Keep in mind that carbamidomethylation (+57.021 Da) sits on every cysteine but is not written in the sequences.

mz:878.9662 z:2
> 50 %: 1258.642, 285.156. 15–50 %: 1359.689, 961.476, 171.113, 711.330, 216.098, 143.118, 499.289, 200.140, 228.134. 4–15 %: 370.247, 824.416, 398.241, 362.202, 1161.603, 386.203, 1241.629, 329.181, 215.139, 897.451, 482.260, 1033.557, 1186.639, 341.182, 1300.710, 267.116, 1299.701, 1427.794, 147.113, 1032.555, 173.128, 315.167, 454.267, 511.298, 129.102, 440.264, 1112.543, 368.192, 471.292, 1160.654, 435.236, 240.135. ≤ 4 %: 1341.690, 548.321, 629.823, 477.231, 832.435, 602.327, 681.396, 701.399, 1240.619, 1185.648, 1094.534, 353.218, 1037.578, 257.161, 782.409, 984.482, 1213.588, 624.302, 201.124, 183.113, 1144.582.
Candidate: GLNITPSIHLSFDSQK (very high, 99%)
Modified residues: none
Calculated monoisotopic mass: 1755.9155 Da
Precursor mass error: +1.3 ppm
Explained intensity: 75%
Cleavages seen: 12 of 15
Protein match: Chaperone protein HtpG (htpG, A0AAW9K7R7)
Measured neutral mass: 1755.918 Da
Stretches of unproven order: G1-L2, S7-I8, S14-Q15
Ion assignments: 1258.642 is y11+, 285.156 is b3+, 1359.689 is y12+, 961.476 is y8+, 171.113 is b2+, 711.330 is y6+, 216.098 is int. SQ, 143.118 is a2+, 499.289 is b5+, 200.140 is int. LN-CO, 228.134 is int. LN, 370.247 is a4+, 824.416 is y7+, 398.241 is b4+, 362.202 is y3+, 1161.603 is y10+, 1241.629 is y11-NH3+, 329.181 is int. NIT, 215.139 is int. IT, 482.260 is b5-NH3+, 147.113 is y1+, 173.128 is int. SI-CO, 129.102 is y1-H2O+, 471.292 is a5+, 435.236 is int. PSIH, 1341.690 is y12-H2O+, 548.321 is int. PSIHL, 629.823 is y11++, 477.231 is y4+, 1240.619 is y11-H2O+, 257.161 is a3+, 624.302 is y5+, 201.124 is int. SI, 183.113 is int. SI-H2O
Looks chimeric with: KSQVFSTAEDNQPAVSIMVLQGER [z=3] - 602.327 is y5+, 701.399 is y6+, 832.435 is y7+, 1032.555 is y9+, 1299.701 is y12+

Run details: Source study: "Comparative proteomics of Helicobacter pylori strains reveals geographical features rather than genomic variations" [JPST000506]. Recorded for this sample: organism: Helicobacter pylori. Proteins were proteolysed with trypsin.